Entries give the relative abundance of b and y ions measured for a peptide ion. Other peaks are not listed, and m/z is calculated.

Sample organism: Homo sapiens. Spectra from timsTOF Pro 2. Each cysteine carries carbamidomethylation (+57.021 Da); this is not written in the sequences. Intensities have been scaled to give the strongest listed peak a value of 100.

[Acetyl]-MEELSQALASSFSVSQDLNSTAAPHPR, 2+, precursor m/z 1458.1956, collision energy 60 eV
272.17 62 y2+
432.14 100 b3+
506.28 63 y4+
545.23 68 b4+
577.32 99 y5+
632.26 58 b5+
648.36 85 y6+
760.32 79 b6+
831.36 49 b7+
836.44 62 y8+
944.44 43 b8+
950.48 44 y9+
1015.48 44 b9+
1063.56 51 y10+
1178.59 17 y11+
1393.68 78 y13+
1579.78 36 y15+

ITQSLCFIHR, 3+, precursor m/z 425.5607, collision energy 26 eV
312.18 39 y2+
366.68 71 y5++
425.26 54 y3+
466.74 45 y7++
530.77 73 y8++
572.33 100 y4+
581.30 67 y9++
732.36 76 y5+
845.45 77 y6+
932.48 43 y7+
1060.54 39 y8+

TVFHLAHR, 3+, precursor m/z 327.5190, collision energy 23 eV
312.18 31 y2+
317.18 60 y5++
383.21 95 y3+
390.72 29 y6++
496.30 100 y4+
633.36 62 y5+
780.43 41 y6+

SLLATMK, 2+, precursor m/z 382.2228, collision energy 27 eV
201.12 59 b2+
278.15 95 y2+
379.20 37 y3+
450.24 48 y4+
563.32 100 y5+
676.41 37 y6+

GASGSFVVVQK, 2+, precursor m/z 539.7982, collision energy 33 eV
275.17 68 y2+
360.15 32 b5+
374.24 60 y3+
473.31 59 y4+
572.38 45 y5+
606.29 34 b7+
705.36 41 b8+
719.45 100 y6+
804.43 43 b9+
806.48 43 y7+
863.50 95 y8+
932.48 29 b10+
950.53 27 y9+

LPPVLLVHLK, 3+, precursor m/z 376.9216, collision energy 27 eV
397.26 89 y3+
407.27 69 b4+
496.32 100 y4+
520.35 32 b5+
609.41 49 y5+

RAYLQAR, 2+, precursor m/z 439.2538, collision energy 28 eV
228.15 46 b2+
374.21 39 y3+
391.21 100 b3+
487.30 35 y4+
504.29 48 b4+
632.35 26 b5+
650.36 34 y5+
703.39 34 b6+
721.40 49 y6+

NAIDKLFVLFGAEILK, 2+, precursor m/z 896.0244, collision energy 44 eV
299.17 36 b3+
542.29 69 b5+
573.36 64 y5+
630.38 74 y6+
655.38 86 b6+
777.45 66 y7+
890.53 64 y8+
901.51 100 b8+
989.60 86 y9+
1014.60 42 b9+
1136.67 41 y10+
1161.67 36 b10+
1249.76 80 y11+
1289.73 58 b12+
1377.85 55 y12+

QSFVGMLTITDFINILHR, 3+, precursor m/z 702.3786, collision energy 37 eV
312.18 42 y2+
363.17 23 b3+
425.26 100 y3+
456.77 36 y7++
462.23 14 b4+
514.29 44 y8++
519.26 3 b5+
538.35 31 y4+
564.81 28 y9++
621.35 37 y10++
650.30 20 b6+
652.39 53 y5+
671.88 34 y11++
728.42 31 y12++
763.38 43 b7+
765.47 61 y6+
793.94 21 y13++
822.45 52 y14++
864.43 13 b8+
871.98 33 y15++
912.54 15 y7+
945.52 20 y16++
977.51 21 b9+
989.03 27 y17++
1027.57 67 y8+
1128.62 56 y9+
1193.59 19 b11+
1241.70 24 y10+
1342.75 9 y11+
1455.83 14 y12+

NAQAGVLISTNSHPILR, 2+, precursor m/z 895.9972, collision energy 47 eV
314.15 53 b3+
385.18 13 b4+
442.20 47 b5+
498.34 63 y4+
541.27 60 b6+
635.40 46 y5+
654.36 100 b7+
722.43 40 y6+
767.44 36 b8+
836.47 33 y7+
937.52 36 y8+
1024.55 67 y9+
1137.64 28 y10+
1250.72 30 y11+
1293.65 24 b13+
1406.81 34 y13+
1477.85 27 y14+

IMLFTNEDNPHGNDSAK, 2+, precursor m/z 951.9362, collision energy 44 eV
305.18 50 y3+
358.22 53 b3+
505.28 63 b4+
591.27 92 y6+
606.33 60 b5+
728.33 82 y7+
825.38 60 y8+
849.42 43 b7+
939.43 56 y9+
964.44 27 b8+
1054.45 56 y10+
1078.49 36 b9+
1297.54 57 y12+
1312.60 100 b11+
1398.59 23 y13+

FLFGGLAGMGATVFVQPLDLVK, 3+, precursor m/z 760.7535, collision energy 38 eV
684.43 54 y6+
706.39 85 b7+
763.41 100 b8+
812.49 80 y7+
911.56 63 y8+
951.48 82 b10+
1058.62 35 y9+
1386.80 48 y13+